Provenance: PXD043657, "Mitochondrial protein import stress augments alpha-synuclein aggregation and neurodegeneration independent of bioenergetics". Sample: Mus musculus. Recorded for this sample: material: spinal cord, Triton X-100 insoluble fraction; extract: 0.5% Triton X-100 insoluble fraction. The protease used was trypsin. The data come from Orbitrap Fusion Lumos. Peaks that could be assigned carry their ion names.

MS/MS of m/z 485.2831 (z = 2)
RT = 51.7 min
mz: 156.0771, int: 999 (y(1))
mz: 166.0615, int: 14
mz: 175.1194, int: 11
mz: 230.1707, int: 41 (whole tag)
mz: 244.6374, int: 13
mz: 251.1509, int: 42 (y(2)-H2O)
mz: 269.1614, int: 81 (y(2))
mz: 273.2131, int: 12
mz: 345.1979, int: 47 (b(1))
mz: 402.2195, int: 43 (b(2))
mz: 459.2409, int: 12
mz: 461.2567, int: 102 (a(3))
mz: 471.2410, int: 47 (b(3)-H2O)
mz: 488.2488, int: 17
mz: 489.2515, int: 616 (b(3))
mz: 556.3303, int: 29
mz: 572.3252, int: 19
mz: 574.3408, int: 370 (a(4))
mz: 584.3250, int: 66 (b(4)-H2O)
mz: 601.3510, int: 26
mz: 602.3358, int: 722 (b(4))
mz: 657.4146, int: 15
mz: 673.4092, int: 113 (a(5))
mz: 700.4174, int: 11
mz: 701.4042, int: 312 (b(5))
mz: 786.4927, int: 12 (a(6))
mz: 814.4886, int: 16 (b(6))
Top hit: [+229.1629]-DGSIVIH, 0.99
Mods: a TMT 6/10/11-plex tag on the N-terminus
Formula: C40[13C]4H73N10[15N]O13
Monoisotopic mass: 968.5494 Da
Intensity explained: 95%
From protein: Myelin protein P0 (Mpz, P27573)
Species: Mus musculus
Measured neutral mass: 968.552 Da